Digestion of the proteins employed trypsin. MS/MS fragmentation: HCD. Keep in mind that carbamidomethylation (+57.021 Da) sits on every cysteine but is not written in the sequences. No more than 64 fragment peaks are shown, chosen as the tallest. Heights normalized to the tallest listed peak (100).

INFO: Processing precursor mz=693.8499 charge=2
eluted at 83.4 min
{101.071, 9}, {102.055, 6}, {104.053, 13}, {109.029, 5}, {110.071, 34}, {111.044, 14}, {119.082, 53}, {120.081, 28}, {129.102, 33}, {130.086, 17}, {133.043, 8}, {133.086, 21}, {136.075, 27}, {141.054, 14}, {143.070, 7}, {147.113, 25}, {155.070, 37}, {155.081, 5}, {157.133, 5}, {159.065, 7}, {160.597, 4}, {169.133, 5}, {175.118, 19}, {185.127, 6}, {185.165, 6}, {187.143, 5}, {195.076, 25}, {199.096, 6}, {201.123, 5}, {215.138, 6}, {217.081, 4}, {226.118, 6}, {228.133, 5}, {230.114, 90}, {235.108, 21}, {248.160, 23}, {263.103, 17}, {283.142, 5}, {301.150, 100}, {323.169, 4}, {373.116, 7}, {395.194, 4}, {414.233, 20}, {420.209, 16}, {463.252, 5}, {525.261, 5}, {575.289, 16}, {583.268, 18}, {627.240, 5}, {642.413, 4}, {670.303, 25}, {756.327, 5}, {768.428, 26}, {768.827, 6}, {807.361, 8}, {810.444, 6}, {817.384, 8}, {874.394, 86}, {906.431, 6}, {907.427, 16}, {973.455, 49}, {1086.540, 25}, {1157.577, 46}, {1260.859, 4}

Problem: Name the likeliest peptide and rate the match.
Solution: TQALVGFSYGDTK (confidence 0.99)

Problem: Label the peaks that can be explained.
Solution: 101.071 [imm Q] | 120.081 [imm F] | 129.102 [y1-H2O] | 130.086 [y1-NH3] | 136.075 [imm Y] | 147.113 [y1] | 157.133 [internal-AL-CO] | 185.127 [internal-AL] | 217.081 [internal-DT] | 230.114 [b2] | 235.108 [internal-FS] | 248.160 [y2] | 283.142 [b3-H2O] | 301.150 [b3] | 414.233 [b4] | 420.209 [y4] | 583.268 [y5] | 670.303 [y6] | 817.384 [y7] | 874.394 [y8] | 973.455 [y9] | 1086.540 [y10] | 1157.577 [y11]

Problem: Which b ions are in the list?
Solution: b2, b3 and b4.

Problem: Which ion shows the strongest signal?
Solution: That's b3 at m/z 301.150, in other words the first 3 residues (TQA), charge 1+.

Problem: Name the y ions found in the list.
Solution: y1, y2, y4, y5, y6, y7, y8, y9, y10 and y11.

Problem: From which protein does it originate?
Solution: von Willebrand factor A domain-containing protein 3B (VWA3B, Q502W6), residues 1062 to 1074.